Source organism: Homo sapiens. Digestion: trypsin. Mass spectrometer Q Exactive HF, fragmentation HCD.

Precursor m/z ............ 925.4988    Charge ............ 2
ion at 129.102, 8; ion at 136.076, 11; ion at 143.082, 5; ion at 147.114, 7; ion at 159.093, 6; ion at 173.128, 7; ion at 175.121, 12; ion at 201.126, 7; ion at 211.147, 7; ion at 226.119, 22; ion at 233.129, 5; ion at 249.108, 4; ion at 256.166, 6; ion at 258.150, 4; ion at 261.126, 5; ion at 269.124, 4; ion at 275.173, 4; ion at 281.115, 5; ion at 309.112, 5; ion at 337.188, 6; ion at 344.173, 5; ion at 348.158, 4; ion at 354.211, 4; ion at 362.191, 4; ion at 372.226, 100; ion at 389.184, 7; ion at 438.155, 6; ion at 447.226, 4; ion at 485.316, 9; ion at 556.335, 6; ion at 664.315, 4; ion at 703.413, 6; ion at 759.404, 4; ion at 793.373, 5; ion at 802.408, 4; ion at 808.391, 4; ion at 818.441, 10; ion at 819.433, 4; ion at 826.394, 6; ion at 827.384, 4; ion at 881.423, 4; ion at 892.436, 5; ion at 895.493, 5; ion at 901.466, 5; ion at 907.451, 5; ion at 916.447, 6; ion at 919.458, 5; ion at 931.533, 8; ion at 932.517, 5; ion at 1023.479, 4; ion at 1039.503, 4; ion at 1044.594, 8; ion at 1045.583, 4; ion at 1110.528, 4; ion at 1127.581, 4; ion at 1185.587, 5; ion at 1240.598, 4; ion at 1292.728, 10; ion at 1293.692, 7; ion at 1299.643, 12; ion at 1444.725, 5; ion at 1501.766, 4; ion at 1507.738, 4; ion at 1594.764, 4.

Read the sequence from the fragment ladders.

The neutral mass of the precursor (m/z 925.4988, 2+) is 1848.983 Da.

Take water plus a proton (19.018) as the start and read the y series from the C-terminus:
y1 147.114: +128.096 = K
y2 275.173: +128.059 = Q
y3 372.226: +97.053 = P
y4 485.316: +113.090 = L/I
y5 556.335: +71.019 = A
y6 703.413: +147.078 = F
y7 818.441: +115.028 = D
y8 931.533: +113.092 = L/I
Step from the final y ion to the whole peptide (MH+): 918.46 = an open gap

b ladder as read from the N-terminus, with a proton (1.007) as the base:
b2 143.082: +142.075 = a gap consistent with A + A
b3 256.166: +113.084 = L/I
b ion 919.458: +663.292 = an open gap

From these steps alone: [142.075 Da]L[663.292 Da]LDFALPQK. L stands for leucine or isoleucine, which have the same mass.

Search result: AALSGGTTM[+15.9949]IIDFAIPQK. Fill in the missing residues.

AA accounts for the 142.075 gap (calc. 142.074).
SGGTTM[+15.9949]I accounts for the 663.292 gap (calc. 663.290).
Calculated mass 1848.966 Da; observed 1848.983 Da.

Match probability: 0.99
Fragment matches:
129.10 → y1-H2O
143.08 → b2
147.11 → y1
256.17 → b3
275.17 → y2
372.23 → y3
447.23 → IDFA internal
485.32 → y4
556.34 → y5
703.41 → y6
818.44 → y7
919.46 → b10
931.53 → y8
1044.59 → y9